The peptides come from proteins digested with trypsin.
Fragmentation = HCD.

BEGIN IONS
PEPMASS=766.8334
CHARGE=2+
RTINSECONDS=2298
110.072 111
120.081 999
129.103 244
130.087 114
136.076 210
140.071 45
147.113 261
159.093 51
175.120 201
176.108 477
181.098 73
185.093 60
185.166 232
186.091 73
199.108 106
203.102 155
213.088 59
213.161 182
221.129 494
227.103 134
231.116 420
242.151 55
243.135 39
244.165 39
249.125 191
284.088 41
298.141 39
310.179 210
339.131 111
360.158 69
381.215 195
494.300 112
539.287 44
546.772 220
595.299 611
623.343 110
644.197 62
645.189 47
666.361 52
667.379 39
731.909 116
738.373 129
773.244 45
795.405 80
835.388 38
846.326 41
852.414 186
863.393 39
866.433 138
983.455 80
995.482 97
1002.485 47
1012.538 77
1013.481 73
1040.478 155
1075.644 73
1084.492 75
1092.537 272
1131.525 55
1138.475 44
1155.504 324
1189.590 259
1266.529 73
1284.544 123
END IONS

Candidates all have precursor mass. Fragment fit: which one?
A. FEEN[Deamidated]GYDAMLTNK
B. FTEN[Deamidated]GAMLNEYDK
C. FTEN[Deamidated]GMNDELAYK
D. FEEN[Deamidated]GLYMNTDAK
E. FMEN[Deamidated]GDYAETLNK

C, FTEN[Deamidated]GMNDELAYK. Matched fragment ions of the b and y series: 1 for A, 6 for B, 12 for C, 1 for D and 1 for E.

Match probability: 0.99
Fragment ions: 147.113 y1+; 310.179 y2+; 381.215 y3+; 494.300 y4+; 623.343 y5+; 738.373 y6+; 852.414 y7+; 983.455 y8+; 1040.478 y9+; 1155.504 y10+; 1284.544 y11+; 249.125 b2+; 129.103 y1-H2O+; 130.087 y1-NH3+; 835.388 y7-NH3+; 1138.475 y10-NH3+; 1266.529 y11-H2O+; 231.116 b2-H2O+; 360.158 b3-H2O+; 221.129 a2+; 243.135 int(EL); 120.081 Imm-F; 136.076 Imm-Y